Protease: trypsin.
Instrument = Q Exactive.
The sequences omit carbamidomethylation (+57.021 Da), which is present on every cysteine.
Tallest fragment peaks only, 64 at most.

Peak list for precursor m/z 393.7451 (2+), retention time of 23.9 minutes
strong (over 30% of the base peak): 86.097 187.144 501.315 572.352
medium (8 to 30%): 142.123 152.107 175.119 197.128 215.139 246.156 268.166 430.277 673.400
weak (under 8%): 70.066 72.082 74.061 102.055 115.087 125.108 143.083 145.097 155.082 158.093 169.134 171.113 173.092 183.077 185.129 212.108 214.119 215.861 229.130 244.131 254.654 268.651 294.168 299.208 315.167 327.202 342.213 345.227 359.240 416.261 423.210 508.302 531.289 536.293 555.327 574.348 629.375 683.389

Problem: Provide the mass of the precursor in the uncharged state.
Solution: The m/z less the proton mass (1.00728), all multiplied by 2, is 785.476 Da.

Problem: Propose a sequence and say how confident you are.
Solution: LTAAAIAR
Match confidence: almost certain
Could also be: none

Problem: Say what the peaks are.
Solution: 86.097 (Imm-L/I), 572.352 (y6), 187.144 (a2), 501.315 (y5), 197.128 (b2-H2O), 430.277 (y4), 215.139 (b2), 175.119 (y1), 673.400 (y7), 268.166 (b3-H2O), 246.156 (y2), 359.240 (y3), 173.092 (TA internal), 214.119 (AAA internal), 145.097 (TA-CO internal), 229.130 (y2-NH3), 143.083 (AA internal), 327.202 (AAAI internal), 115.087 (AA-CO internal), 74.061 (Imm-T), 158.093 (y1-NH3), 315.167 (TAAA internal), 342.213 (y3-NH3), 185.129 (AI internal), 155.082 (TA-H2O internal), 244.131 (TAA internal), 555.327 (y6-NH3)
Likely interfering peptide: RHELLDAVAR (3+, m/z 393.89): 294.168 (b2), 345.227 (y3), 416.261 (y4), 423.210 (b3), 531.289 (y5), 536.293 (b4)